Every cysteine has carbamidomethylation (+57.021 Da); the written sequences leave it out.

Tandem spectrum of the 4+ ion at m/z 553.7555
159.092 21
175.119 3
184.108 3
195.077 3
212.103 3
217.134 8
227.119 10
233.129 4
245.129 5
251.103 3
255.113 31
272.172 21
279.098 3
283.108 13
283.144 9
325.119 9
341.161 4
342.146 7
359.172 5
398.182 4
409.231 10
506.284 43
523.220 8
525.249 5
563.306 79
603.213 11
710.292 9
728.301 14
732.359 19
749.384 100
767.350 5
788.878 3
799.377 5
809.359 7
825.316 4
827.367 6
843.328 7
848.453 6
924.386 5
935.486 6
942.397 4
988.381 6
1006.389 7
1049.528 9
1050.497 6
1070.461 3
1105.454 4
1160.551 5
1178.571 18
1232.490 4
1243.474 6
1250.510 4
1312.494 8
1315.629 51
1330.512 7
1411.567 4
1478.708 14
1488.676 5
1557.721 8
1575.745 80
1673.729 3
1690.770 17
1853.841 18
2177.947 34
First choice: NPFYDPYHENSVWGPHPR, probability 99%
Modifications: none
Formula: C103H134N28O28
Calculated monoisotopic mass: 2210.9922 Da
Precursor error: +0.3 ppm
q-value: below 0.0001
Protein match: Isopropylmalate dehydrogenase-like domain-containing protein (g.25621, A0A1B6FY74)
Precursor neutral mass: 2210.993 Da
Fragment ions:
ion	m/z
immonium W	159.092
y1	175.119
a2	184.108
b2-NH3	195.077
b2	212.103
y4-NH3++	245.129
int. YD-CO	251.103
y2	272.172
int. YD	279.098
b3-H2O	341.161
b3-NH3	342.146
b3	359.172
int. PYH	398.182
y3	409.231
y4	506.284
int. PFYD	523.220
y17++++	525.249
y5	563.306
int. PYHENS	728.301
y6-NH3	732.359
y6	749.384
y7	848.453
y8	935.486
y9	1049.528
y10-H2O	1160.551
y10	1178.571
y11	1315.629
y13	1575.745
y14	1690.770
y15	1853.841

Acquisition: Recorded for this sample: organism: Cuerna striata; material: spermatostyles (pooled from several males); extract: SDS-PAGE gel slice, in-gel tryptic digest; fraction: gel slice 2. The sample was digested using trypsin. For these measurements the instrument was Orbitrap Fusion Lumos.